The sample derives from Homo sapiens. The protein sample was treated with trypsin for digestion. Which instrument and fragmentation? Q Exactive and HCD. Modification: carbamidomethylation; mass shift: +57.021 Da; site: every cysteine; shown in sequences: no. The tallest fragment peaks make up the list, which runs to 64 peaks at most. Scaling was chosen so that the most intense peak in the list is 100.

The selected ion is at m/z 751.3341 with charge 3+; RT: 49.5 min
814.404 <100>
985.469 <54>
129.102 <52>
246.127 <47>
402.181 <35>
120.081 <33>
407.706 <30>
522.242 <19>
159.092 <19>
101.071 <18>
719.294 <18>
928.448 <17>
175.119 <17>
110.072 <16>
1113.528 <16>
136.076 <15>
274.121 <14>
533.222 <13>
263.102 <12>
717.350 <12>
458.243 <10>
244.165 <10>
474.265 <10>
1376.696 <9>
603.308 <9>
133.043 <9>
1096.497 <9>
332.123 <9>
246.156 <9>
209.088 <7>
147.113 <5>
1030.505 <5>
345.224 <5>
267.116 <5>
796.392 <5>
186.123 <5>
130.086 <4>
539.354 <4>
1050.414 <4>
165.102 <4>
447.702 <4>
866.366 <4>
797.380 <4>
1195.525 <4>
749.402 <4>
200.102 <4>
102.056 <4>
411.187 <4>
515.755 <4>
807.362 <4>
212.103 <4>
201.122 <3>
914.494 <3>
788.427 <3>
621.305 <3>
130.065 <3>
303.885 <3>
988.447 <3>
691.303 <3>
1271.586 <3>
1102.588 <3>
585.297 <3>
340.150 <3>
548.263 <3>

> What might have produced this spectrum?
1. CIQMWFDSAQGNPNEEVAR, probability 99%

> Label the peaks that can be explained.
175.119 = y1 | 246.156 = y2 | 345.224 = y3 | 474.265 = y4 | 603.308 = y5 | 717.350 = y6 | 814.404 = y7 | 407.706 = y7(2+) | 928.448 = y8 | 985.469 = y9 | 1113.528 = y10 | 1271.586 = y12 | 274.121 = b2 | 402.181 = b3 | 533.222 = b4 | 719.294 = b5 | 866.366 = b6 | 585.297 = y5-18 | 796.392 = y7-18 | 797.380 = y7-17 | 1096.497 = y10-17 | 548.263 = y10-18(2+) | 1050.414 = b8-18 | 133.043 = a1 | 246.127 = a2 | 691.303 = a5 | 200.102 = internal AQ | 212.103 = internal NP | 263.102 = internal FD | 101.071 = imm Q | 102.056 = imm E | 120.081 = imm F | 159.092 = imm W

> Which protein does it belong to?
Folate receptor beta (FOLR2, P14207), residues 203 to 221.

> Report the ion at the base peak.
m/z 814.404: y7, the last 7 residues (PNEEVAR), charge 1+.

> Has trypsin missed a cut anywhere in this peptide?
Missed sites: 0.